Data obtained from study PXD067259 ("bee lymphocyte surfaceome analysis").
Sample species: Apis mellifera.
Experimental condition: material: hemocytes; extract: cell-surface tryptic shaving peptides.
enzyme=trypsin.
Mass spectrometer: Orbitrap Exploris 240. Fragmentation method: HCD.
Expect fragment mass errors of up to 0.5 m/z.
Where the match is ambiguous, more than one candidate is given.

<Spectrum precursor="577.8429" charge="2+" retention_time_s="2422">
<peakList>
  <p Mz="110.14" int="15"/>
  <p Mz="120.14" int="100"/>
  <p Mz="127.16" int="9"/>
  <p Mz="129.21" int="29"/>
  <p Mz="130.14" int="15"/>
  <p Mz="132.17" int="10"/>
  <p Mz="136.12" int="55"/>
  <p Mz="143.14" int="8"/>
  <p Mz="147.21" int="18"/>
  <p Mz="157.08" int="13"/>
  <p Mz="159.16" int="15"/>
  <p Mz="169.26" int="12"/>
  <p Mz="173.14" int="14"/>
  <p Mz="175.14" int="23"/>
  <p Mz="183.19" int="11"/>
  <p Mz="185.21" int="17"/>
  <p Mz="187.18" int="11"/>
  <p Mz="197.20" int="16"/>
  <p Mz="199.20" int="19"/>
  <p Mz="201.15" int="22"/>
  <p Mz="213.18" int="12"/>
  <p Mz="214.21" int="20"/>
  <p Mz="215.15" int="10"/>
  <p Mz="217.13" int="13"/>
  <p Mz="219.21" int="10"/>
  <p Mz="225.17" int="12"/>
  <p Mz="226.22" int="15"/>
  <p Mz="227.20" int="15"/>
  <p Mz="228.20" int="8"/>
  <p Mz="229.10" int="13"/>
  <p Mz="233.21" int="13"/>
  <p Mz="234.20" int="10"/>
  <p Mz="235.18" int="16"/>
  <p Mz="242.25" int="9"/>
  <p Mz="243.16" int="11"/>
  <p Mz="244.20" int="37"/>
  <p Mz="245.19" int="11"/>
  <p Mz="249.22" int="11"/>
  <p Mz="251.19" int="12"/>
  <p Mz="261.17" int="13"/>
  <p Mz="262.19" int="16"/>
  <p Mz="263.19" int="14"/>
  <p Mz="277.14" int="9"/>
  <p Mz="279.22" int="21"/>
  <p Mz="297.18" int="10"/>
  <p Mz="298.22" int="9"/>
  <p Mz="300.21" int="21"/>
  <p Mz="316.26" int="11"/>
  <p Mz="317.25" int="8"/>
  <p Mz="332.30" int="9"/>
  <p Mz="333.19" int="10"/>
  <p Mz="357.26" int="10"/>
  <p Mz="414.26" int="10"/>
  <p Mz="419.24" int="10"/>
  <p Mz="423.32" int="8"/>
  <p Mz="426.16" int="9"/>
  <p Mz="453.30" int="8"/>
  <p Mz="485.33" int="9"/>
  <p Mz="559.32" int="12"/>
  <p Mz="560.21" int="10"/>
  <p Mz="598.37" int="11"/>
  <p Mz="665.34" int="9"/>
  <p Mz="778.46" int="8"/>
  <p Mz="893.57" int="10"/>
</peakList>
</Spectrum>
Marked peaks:
y1 +K	147.21
y2 +P	244.20
y4 +GL	414.26
y5 +A	485.33
y5^2+	243.16
y6 +L	598.37
b2 +QI	242.25
y2-H2O	226.22
b2-NH3	225.17
b4-H2O	426.16
b9-H2O	893.57
a2	214.21
y3 or b3	357.26
Proposed sequence: QIDSLLAGLPK (confident, 98%)
Mass error: +0.5 ppm; Bonds covered: 6 of 10; Organism: Apis mellifera; Specificity: one end was not made by the enzyme